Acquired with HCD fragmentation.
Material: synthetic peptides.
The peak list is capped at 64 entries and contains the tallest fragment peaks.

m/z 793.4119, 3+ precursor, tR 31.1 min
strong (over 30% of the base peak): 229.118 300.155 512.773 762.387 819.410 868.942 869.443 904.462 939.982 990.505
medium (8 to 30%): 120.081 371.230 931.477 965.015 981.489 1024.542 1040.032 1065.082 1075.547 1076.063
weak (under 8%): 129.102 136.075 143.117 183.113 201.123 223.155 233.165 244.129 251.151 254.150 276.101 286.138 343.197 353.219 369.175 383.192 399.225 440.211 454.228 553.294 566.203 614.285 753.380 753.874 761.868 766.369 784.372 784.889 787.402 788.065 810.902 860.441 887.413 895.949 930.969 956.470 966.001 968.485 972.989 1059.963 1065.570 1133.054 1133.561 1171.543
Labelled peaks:
- a2, 201.123
- b2, 229.118
- int TAA, 244.129
- int DAV, 286.138
- b3, 300.155
- int AVTA, 343.197
- a4, 371.230
- b4, 399.225
- y10++, 512.773
- b6-H2O, 553.294
- y15-H2O++, 753.380
- y15-NH3++, 753.874
- y15++, 762.387
- b16-NH3++, 766.369
- precursor-H2O+++, 787.402
- y16-NH3++, 810.902
- y16++, 819.410
- y17++, 868.942
- y17++ M+1, 869.443
- y18-NH3++, 895.949
- y18++, 904.462
- y19-H2O++, 930.969
- y19-H2O++ M+1, 931.477
- y19++, 939.982
- y20-H2O++, 981.489
- y20++, 990.505
- y10, 1024.542
- y21++, 1040.032
- y22++, 1075.547
Putative IDs:
1. LDAVTAAVNPSLSDHGNGLGRGTR (confidence 90%)
Modifications: none
Formula: C98H164N34O35
Calculated mass: 2377.2098 Da
Intensity explained: 75%
Bond coverage: 9 of 23
Neutral mass: 2377.214 Da